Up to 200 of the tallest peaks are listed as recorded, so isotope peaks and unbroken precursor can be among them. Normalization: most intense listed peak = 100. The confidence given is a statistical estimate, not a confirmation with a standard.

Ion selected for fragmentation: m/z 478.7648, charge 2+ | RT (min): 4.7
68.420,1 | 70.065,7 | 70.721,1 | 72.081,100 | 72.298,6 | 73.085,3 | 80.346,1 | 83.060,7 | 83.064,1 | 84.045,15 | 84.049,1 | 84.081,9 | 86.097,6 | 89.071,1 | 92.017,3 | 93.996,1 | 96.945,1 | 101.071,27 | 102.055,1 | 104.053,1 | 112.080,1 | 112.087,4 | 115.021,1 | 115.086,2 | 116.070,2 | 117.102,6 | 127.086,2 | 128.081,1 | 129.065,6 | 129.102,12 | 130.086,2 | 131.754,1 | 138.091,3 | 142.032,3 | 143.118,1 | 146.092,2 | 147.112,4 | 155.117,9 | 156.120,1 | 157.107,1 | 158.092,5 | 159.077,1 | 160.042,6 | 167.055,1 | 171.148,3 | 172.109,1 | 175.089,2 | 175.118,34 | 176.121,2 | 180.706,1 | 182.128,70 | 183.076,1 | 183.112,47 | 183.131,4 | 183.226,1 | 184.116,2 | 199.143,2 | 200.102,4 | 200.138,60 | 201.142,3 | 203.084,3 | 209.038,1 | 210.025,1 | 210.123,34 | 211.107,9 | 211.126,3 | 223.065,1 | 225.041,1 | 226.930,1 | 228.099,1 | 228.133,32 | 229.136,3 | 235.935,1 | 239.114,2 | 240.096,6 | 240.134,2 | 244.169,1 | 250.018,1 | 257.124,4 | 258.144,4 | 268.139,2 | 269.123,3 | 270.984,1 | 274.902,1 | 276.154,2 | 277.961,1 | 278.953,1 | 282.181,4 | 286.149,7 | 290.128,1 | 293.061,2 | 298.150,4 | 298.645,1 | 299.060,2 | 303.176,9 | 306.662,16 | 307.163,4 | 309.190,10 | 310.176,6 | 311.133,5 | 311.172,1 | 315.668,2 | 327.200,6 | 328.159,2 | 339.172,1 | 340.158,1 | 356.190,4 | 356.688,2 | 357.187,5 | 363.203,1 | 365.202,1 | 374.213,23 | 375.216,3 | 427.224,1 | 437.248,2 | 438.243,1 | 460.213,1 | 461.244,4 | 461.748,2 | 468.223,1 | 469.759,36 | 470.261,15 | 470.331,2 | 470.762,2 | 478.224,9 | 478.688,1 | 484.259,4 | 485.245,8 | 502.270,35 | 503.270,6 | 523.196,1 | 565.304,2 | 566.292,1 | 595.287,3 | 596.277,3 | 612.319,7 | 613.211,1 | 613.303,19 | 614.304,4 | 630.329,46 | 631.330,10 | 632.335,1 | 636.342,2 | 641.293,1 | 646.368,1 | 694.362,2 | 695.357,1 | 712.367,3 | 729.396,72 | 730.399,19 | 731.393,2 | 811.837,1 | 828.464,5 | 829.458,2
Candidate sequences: {"QVVQQAQR": 0.99}
Theoretical neutral mass: 955.5199 Da
Intensity explained: 66%
Bonds covered: 7 of 7
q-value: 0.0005
Source protein: Ribonuclease Y (rny, A0A0K2GHX4)
Location: 55-62
Order not shown by the fragments: none
Matched peaks: 175.12 (y1), 303.18 (y2), 374.21 (y3), 502.27 (y4), 630.33 (y5), 315.67 (y5^2), 729.40 (y6), 365.20 (y6^2), 828.46 (y7), 228.13 (b2), 327.20 (b3), 157.11 (y1-H2O), 158.09 (y1-NH3), 286.15 (y2-NH3), 357.19 (y3-NH3), 484.26 (y4-H2O), 485.25 (y4-NH3), 613.30 (y5-NH3), 712.37 (y6-NH3), 210.12 (b2-H2O), 211.11 (b2-NH3), 309.19 (b3-H2O), 310.18 (b3-NH3), 437.25 (b4-H2O), 565.30 (b5-H2O), 566.29 (b5-NH3), 636.34 (b6-H2O), 101.07 (a1), 200.14 (a2), 469.76 (parent-H2O^2), 171.15 (int(VV-CO)), 172.11 (int(QA-CO)), 199.14 (int(VV)), 200.10 (int(QA)), 257.12 (int(QQ)), 328.16 (int(QQA)), 356.19 (int(VQQ)), 72.08 (immonium V), 84.05 (immonium Q-NH3), 112.09 (immonium R-NH3), 73.09 (immonium V iso1), 176.12 (y1 iso1), 201.14 (a2 iso1), 211.13 (b2-H2O iso1), 229.14 (b2 iso1), 375.22 (y3 iso1), 470.26 (parent-H2O^2 iso1), 470.76 (parent-H2O^2 iso2), 503.27 (y4 iso1), 614.30 (y5-NH3 iso1), 631.33 (y5 iso1), 632.34 (y5 iso2), 730.40 (y6 iso1)

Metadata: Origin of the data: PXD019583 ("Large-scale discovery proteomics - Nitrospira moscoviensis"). This sample is of Nitrospira moscoviensis origin. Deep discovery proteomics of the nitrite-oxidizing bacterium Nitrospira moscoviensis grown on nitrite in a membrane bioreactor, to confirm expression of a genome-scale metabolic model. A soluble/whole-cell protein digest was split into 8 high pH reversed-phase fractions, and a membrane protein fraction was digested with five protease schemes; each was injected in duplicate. Sample details: run type: fraction series; strain: M-1; genome: NZ_CP011801.1; material: cells; medium: NOB mineral salts medium with nitrite; setting: membrane bioreactor, steady state; extract: soluble protein fraction, high pH reversed-phase fractionated; fraction: high pH fraction 1. enzyme=trypsin. Note that the instrument was Q Exactive.